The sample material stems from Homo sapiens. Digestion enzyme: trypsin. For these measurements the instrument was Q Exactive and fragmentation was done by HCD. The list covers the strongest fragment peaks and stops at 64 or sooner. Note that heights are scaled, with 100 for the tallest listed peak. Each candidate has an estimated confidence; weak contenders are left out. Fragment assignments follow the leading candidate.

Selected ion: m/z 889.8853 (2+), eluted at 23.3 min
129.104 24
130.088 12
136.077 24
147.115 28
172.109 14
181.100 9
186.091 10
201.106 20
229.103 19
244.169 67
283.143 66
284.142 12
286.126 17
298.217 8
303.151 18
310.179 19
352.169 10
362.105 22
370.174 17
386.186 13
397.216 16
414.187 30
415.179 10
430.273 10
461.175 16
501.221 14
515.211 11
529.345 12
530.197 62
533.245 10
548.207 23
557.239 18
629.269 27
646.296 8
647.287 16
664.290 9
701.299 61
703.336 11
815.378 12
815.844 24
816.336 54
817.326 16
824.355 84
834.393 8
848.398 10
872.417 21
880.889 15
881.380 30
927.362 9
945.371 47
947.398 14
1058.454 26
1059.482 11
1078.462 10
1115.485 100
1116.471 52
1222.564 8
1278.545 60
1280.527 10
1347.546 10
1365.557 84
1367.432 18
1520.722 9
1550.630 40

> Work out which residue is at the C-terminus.
K (lysine).

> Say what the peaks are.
{"y1 +K": 147.12, "y2 +Y": 310.18, "y3 +S": 397.22, "y4 +C[Carbamidomethyl]": 557.24, "y6 +GS": 701.30, "y7 +D": 816.34, "y8 +E": 945.37, "y9 +L": 1058.45, "y10 +G": 1115.49, "y11 +Y": 1278.55, "y12 +S": 1365.56, "y14 +GQ": 1550.63, "y15(2+) +P": 824.36, "b2 +MP": 229.10, "b3 +G": 286.13, "b4 +Q": 414.19, "b5 +S": 501.22, "b6 +Y": 664.29, "b8 +GL": 834.39, "b10 +ED": 1078.46, "y1-H2O": 129.10, "y1-NH3": 130.09, "y8-H2O": 927.36, "y12-H2O": 1347.55, "y15-NH3(2+)": 815.84, "a2": 201.11, "p-H2O(2+)": 880.89, "p-NH3(2+)": 881.38, "internal-PGQ": 283.14, "internal-PGQS": 370.17, "internal-PGQSY": 533.25, "Imm-Y": 136.08}

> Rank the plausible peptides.
MPGQSYGLEDGSC[Carbamidomethyl]SYK (0.99)

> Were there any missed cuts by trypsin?
Count: 0.

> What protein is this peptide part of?
Heterogeneous nuclear ribonucleoprotein L (HNRNPL, P14866), residues 460 to 475.

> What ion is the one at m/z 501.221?
Peak at m/z 501.221, assigned b5: the first 5 residues (MPGQS), charge 1+.

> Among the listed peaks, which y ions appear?
y1, y2, y3, y4, y6, y7, y8, y9, y10, y11, y12, y14 and y15.